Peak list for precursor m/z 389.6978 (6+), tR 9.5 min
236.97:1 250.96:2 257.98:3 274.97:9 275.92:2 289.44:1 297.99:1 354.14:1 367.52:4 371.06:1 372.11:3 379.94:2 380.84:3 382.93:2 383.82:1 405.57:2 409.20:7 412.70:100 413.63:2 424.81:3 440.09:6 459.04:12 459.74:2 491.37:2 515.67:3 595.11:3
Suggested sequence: HHPEHFSGRPREDRVPHSR, 0.90
Modified residues: none | Calculated mass: 2332.1434 Da | Bond coverage: 3 of 18 | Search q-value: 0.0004 | Source protein: Fibronectin (FN1, P02751) | Position in protein: 1483-1501 | Organism: Homo sapiens | Neutral mass: 2332.143 Da | Order not fixed by the main ion series: E4-R14, V15-R19
Annotated peaks:
mz,ion
274.97,b2+
372.11,b3+
595.11,y5+

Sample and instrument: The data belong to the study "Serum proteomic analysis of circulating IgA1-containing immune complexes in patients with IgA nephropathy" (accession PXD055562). Organism: Homo sapiens. Proteins were proteolysed with trypsin. MS used: LTQ Orbitrap Velos. Fragment tolerance: 0.5 m/z.